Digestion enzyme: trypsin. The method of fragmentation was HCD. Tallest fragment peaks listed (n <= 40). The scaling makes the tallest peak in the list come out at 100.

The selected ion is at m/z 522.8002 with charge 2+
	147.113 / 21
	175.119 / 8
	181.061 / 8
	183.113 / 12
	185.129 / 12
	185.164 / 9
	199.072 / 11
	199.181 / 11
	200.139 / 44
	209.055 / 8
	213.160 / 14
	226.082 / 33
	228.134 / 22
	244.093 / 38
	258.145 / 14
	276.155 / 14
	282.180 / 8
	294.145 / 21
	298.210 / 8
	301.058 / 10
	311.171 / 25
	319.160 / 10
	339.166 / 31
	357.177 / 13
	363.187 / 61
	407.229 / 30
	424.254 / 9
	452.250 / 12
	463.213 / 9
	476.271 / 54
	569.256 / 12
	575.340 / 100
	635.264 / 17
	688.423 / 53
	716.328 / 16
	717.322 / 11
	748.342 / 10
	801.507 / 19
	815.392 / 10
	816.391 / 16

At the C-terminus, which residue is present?
It is lysine (K).

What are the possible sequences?
- ENLIVLSEK - very strong, 99%

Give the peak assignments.
y1 (147.113), int. IV-CO (185.164), int. IV (213.160), b2-H2O (226.082), b2 (244.093), y2-H2O (258.145), y2 (276.155), b3-H2O (339.166), b3 (357.177), y3 (363.187), b4-H2O (452.250), y4 (476.271), y5 (575.340), y6 (688.423), y7 (801.507)
Probably co-isolated: NLVFSYGDK, charge 2, m/z 521.77; its peaks: b2 (228.134), y3 (319.160), y5 (569.256), y6 (716.328), y7 (815.392)